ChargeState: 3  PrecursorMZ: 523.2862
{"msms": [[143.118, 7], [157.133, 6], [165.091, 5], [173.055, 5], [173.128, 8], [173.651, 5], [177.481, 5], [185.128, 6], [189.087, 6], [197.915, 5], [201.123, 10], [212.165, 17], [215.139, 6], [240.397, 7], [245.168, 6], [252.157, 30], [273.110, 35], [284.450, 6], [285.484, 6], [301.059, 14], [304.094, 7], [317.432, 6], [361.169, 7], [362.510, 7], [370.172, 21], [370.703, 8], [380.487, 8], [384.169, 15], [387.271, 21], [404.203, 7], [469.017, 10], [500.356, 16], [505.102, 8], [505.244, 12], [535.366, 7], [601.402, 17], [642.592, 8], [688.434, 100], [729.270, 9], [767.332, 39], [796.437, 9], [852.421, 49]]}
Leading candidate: HEKEDGAISTIVLR
Probability correct: 90%
Modified residues: none
Elemental formula: C67H114N20O23
Cleavages seen: 5 of 13
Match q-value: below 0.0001
Measured neutral mass: 1566.837 Da
Order taken from the database: H1-A7, V12-R14
Ions assigned: 688.434 is y6 | 767.332 is b7 | 387.271 is y3 | 601.402 is y5 | 500.356 is y4 | 384.169 is b7^2

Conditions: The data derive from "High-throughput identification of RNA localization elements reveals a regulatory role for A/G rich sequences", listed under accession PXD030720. Origin (species): Mus musculus. Desthiobiotinylated in vitro transcribed RNA probes on streptavidin beads incubated with differentiated CAD or N2a cell lysate; eluates TCA-precipitated, microwave-assisted trypsin digestion; nanoAcquity UPLC with Q Exactive, HCD; MaxQuant label-free. Proteins were proteolysed with trypsin. Instrument | Q Exactive HF. Multiply charged fragments may be listed at their singly charged m/z, since the data were charge-deconvoluted.